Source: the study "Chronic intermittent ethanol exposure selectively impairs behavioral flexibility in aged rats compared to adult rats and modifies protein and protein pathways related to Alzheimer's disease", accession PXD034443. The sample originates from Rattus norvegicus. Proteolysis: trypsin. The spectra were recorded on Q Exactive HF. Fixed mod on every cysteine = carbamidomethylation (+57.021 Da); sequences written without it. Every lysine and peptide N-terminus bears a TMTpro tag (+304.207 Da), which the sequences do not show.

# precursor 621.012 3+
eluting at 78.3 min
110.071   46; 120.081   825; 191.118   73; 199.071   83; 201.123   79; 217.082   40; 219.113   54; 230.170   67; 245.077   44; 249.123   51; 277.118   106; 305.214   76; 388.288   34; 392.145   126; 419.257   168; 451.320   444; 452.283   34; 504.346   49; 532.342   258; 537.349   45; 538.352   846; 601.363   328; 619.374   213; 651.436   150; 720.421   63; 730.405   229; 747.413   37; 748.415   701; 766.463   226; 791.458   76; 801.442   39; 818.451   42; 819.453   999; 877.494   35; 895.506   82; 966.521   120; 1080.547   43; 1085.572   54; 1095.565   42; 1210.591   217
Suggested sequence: NISEAFEDLSK (high)
Elemental formula: C70[13C]14H135N15[15N]4O27; Calculated mass: 1860.0126 Da; Precursor neutral mass: 1860.014 Da; Residues the ladder does not order: none
Peak assignments: 120.081 = Imm-F, 191.118 = int(AF-CO), 199.071 = int(SE-H2O), 201.123 = int(IS), 217.082 = int(SE), 219.113 = int(AF), 245.077 = int(ED), 249.123 = int(FE-CO), 277.118 = int(FE), 305.214 = tag ion, 392.145 = int(FED), 419.257 = b1, 451.320 = y1, 504.346 = a2, 532.342 = b2, 538.352 = y2, 601.363 = b3-H2O, 619.374 = b3, 651.436 = y3, 720.421 = a4, 730.405 = b4-H2O, 748.415 = b4, 766.463 = y4, 791.458 = a5, 801.442 = b5-H2O, 819.453 = b5, 877.494 = y5-H2O, 895.506 = y5, 966.521 = b6, 1095.565 = b7, 1210.591 = b8